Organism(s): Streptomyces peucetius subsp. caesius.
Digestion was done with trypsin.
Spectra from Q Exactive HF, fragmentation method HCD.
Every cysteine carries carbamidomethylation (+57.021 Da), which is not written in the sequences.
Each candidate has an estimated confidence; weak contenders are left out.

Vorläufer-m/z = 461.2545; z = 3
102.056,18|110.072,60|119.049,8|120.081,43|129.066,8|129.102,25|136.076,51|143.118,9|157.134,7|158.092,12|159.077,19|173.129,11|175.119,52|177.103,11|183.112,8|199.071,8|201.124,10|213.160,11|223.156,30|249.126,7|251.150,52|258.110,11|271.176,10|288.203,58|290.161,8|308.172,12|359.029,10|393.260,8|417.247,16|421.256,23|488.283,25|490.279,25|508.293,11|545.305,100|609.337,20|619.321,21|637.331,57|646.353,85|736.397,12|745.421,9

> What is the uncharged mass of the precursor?
Evaluating 3 × (m/z − 1.00728) gives 1380.742 Da.

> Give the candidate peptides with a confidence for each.
HLGLSEVTGAELR, very strong, 99%

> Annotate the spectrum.
175.119 y1; 288.203 y2; 417.247 y3; 488.283 y4; 545.305 y5; 646.353 y6; 745.421 y7; 251.150 b2; 308.172 b3; 421.256 b4; 508.293 b5; 637.331 b6; 736.397 b7; 158.092 y1-17; 271.176 y2-17; 290.161 b3-18; 490.279 b5-18; 619.321 b6-18; 223.156 a2; 393.260 a4; 609.337 a6; 129.066 GA internal; 159.077 TG internal; 173.129 LS-28 internal; 183.112 LS-18 internal; 201.124 LS internal; 258.110 GAE internal; 102.056 Imm-E; 110.072 Imm-H